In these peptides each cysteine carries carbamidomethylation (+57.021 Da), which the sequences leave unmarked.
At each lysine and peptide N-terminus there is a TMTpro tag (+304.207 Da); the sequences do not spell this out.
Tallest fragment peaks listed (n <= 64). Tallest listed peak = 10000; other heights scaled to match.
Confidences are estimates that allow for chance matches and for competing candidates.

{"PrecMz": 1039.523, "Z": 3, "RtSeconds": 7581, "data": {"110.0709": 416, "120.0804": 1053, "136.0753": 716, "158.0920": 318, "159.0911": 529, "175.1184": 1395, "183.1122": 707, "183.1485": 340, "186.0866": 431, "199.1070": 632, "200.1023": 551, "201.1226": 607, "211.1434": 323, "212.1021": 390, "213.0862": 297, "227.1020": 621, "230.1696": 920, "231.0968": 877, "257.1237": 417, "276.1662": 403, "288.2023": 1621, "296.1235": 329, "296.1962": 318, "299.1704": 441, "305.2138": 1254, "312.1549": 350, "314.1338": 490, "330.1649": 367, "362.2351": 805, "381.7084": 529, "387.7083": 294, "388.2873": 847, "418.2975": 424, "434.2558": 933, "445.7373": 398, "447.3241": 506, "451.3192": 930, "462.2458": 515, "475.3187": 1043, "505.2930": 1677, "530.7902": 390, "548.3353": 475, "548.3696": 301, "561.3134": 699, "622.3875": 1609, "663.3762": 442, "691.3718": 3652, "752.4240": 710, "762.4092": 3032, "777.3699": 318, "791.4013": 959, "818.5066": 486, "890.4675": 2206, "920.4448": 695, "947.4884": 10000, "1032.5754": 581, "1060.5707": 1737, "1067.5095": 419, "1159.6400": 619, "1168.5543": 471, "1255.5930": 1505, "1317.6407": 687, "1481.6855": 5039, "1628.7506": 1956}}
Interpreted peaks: y1 +R at 175.1184 | y2 +T at 276.1662 | y3 +W at 462.2458 | y4 +V at 561.3134 | y6 +TE at 791.4013 | y7 +E at 920.4448 | y8 +F at 1067.5095 | y9 +T at 1168.5543 | y10 +S at 1255.5930 | y12 +PE at 1481.6855 | y13 +F at 1628.7506 | b1 +E at 434.2558 | b2 +A at 505.2930 | b3 +W at 691.3718 | b4 +A at 762.4092 | b5 +Q at 890.4675 | b6 +G at 947.4884 | b7 +L at 1060.5707 | b8 +V at 1159.6400 | y1-NH3 at 158.0920 | a3 at 663.3762 | a7 at 1032.5754 | int VT-H2O at 183.1122 | int QG at 186.0866 | int PE-CO at 199.1070 | int AQ at 200.1023 | int VT at 201.1226 | int TE-H2O at 213.0862 | int PE at 227.1020 | int TE at 231.0968 | int AQG at 257.1237 | int PES-H2O at 296.1235 | int QGL at 299.1704 | int VTE-H2O at 312.1549 | int PES at 314.1338 | int VTE at 330.1649 | imm. F at 120.0804 | imm. W at 159.0911 | whole tag at 305.2138
Best match: EAWAQGLVTEVFPESTFETEVWTR
Confidence: near certain
Close rivals: none
Share of listed intensity explained: 76%
Bonds covered: 19 of 23
Precursor neutral mass: 3115.547 Da
Residues the ladder does not order: T9-V11, P13-E14, T19-E20

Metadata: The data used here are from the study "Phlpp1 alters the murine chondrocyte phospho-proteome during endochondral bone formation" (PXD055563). In terms of species, the sample is from Mus musculus. Experimental condition: material: chondrocytes; extract: total protein (unenriched); fraction: 01. Peptides were produced with trypsin as the protease. Tandem mass spectra were obtained on Orbitrap Fusion Lumos.